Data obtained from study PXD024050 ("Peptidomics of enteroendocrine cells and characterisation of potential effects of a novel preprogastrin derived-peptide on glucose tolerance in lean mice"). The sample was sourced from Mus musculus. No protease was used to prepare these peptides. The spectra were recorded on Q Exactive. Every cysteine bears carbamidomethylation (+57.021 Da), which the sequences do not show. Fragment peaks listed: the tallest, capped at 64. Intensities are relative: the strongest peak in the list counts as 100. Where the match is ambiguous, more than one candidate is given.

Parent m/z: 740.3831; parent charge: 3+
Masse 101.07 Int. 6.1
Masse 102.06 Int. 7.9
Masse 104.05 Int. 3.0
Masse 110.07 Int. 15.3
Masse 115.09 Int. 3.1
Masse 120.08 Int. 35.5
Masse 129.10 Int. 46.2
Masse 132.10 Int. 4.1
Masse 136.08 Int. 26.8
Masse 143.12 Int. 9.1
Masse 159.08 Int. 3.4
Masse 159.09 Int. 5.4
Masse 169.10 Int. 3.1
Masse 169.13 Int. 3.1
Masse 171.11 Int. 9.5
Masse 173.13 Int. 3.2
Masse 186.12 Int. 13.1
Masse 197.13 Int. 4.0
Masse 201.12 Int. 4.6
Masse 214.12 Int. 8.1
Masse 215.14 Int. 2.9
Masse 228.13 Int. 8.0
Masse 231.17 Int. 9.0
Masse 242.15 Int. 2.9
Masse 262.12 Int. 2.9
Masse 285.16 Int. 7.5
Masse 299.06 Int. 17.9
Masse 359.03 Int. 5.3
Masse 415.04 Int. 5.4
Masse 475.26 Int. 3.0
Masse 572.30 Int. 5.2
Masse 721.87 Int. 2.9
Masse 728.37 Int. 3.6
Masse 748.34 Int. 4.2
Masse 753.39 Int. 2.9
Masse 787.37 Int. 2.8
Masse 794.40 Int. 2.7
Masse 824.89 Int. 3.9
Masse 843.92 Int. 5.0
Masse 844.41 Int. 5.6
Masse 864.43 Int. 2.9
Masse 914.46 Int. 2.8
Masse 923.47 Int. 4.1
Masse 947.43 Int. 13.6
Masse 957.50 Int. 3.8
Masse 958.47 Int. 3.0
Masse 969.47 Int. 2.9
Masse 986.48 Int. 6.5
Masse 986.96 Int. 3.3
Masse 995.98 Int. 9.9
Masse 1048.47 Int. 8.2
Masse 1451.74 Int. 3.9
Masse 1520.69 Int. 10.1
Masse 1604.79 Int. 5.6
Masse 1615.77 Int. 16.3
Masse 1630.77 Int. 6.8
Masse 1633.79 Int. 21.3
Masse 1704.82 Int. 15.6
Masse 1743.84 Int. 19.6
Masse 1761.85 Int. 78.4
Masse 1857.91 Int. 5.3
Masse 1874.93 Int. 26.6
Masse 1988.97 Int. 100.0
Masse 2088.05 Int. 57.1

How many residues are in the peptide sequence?
Residues: 21.

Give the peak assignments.
b19 1988.97; b17 1761.85; b20 2088.05; imm F 120.08; b18 1874.93; b15 1633.79; b17-H2O 1743.84; b15-H2O 1615.77; b16 1704.82; b8 947.43; NV-CO internal 186.12; b14 1520.69; GL internal 171.11; GL-CO internal 143.12; y2 231.17; b9 1048.47; NV internal 214.12; LN internal 228.13; GLN internal 285.16; b19-NH3^2 986.48; imm Q 101.07; b16-NH3^2 844.41; b18-NH3 1857.91; b16-H2O^2 843.92; b6 748.34; y1 132.10; TI-H2O internal 197.13; GT internal 159.08; b2 262.12; IAG internal 242.15; TI internal 215.14

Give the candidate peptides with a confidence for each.
* FNDSQRQATKDAGTIAGLNVL (99%)

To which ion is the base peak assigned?
m/z 1988.97 is assigned as b19, that is, the first 19 residues (FNDSQRQATKDAGTIAGLN), charge 1+.

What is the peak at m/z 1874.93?
The ion b18 accounts for m/z 1874.93: the first 18 residues (FNDSQRQATKDAGTIAGL), charge 1+.